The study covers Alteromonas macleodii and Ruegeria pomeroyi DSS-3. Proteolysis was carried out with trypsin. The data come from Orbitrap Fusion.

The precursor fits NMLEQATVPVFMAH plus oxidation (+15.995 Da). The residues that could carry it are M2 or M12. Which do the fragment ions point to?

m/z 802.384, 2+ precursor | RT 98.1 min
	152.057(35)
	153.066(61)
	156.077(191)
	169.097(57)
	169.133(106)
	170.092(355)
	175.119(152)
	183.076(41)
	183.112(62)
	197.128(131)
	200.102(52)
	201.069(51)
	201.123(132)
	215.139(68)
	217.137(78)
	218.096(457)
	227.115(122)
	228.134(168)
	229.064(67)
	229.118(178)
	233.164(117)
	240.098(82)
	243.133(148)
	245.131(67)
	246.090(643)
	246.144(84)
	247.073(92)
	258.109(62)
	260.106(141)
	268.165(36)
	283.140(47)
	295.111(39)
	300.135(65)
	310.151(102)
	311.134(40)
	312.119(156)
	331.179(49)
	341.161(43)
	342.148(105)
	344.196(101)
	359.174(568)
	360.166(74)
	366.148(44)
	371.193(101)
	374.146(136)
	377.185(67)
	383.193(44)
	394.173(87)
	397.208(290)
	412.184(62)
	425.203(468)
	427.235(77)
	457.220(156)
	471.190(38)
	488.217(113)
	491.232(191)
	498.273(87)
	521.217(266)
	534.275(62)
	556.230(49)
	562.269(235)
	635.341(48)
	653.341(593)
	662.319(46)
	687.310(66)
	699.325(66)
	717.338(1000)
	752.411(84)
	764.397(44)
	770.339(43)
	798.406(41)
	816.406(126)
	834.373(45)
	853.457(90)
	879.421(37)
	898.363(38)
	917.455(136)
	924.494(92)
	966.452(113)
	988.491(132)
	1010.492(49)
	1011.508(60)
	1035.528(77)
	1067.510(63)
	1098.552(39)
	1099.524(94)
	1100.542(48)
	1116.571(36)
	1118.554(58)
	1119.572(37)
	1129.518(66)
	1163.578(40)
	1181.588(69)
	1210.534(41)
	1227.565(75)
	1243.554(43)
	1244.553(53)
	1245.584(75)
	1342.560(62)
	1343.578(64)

Site = M12; peptide = NMLEQATVPVFM[+15.9949]AH. The modification must be on M12, not on M2, to fit b2 at 246.090, b3 at 359.174 and y6 at 717.338.

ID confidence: 99%
Ion assignments:
156.077,y1
218.096,a2
227.115,y2
229.064,b2-NH3
246.090,b2
310.151,y3-CH4SO
331.179,a3
341.161,b3-H2O
342.148,b3-NH3
344.196,int. PVF
359.174,b3
366.148,int. FM[+15.9949]A
371.193,int. LEQ
374.146,y3
457.220,y4-CH4SO
471.190,b4-NH3
488.217,b4
491.232,int. PVFM[+15.9949]
521.217,y4
562.269,int. PVFM[+15.9949]A
653.341,y6-CH4SO
687.310,b6
717.338,y6
752.411,y7-CH4SO
816.406,y7
853.457,y8-CH4SO
917.455,y8
924.494,y9-CH4SO
988.491,y9
1099.524,y10-NH3
1181.588,y11-CH4SO
1245.584,y11